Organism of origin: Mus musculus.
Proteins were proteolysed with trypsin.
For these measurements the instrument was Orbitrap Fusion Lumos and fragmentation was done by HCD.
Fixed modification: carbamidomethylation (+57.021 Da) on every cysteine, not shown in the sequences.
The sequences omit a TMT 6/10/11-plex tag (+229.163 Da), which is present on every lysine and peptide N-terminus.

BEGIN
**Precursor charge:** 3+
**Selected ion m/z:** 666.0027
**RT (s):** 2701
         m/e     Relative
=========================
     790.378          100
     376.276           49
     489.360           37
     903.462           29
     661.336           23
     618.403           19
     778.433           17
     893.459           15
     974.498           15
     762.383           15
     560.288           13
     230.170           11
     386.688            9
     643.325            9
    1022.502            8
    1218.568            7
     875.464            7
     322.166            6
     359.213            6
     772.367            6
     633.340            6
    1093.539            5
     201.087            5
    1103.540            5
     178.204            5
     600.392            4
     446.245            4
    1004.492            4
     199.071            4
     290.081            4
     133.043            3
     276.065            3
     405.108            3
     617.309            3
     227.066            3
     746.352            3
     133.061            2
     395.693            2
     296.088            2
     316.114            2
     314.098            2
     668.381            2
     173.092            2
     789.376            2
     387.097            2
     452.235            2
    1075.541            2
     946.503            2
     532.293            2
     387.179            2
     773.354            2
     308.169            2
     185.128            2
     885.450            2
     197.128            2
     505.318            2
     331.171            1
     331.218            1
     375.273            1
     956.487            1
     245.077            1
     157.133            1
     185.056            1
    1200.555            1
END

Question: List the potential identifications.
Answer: ESNTELAEDCEIK
Reliability: 0.99

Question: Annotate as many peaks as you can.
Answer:
- 790.378: b5
- 376.276: y1
- 489.360: y2
- 903.462: b6
- 661.336: b4
- 618.403: y3
- 778.433: y4
- 893.459: y5
- 974.498: b7
- 762.383: a5
- 560.288: b3
- 230.170: tag ion
- 643.325: b4-H2O
- 1022.502: y6
- 1218.568: b9
- 875.464: a6
- 359.213: b1
- 772.367: b5-H2O
- 633.340: a4
- 1093.539: y7
- 201.087: int AE
- 1103.540: b8
- 600.392: y3-H2O
- 446.245: b2
- 1004.492: y6-H2O
- 290.081: int CE
- 133.043: imm(C(cam))
- 276.065: int DC
- 405.108: int EDC
- 227.066: int ED-H2O
- 316.114: int AED
- 173.092: int AE-CO
- 387.097: int EDC-H2O
- 1075.541: a8
- 946.503: a7
- 532.293: a3
- 773.354: b5-NH3
- 185.128: int LA
- 885.450: b6-H2O
- 331.218: a1
- 956.487: b7-H2O
- 245.077: int ED
- 157.133: int LA-CO
- 1200.555: b9-H2O

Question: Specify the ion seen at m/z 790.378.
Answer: You are looking at b5 at m/z 790.378, which corresponds to the first 5 residues (ESNTE), charge 1+.

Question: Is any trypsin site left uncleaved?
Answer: No, none.

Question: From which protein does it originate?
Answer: Kininogen-1 (Kng1, O08677), residues 330 to 342.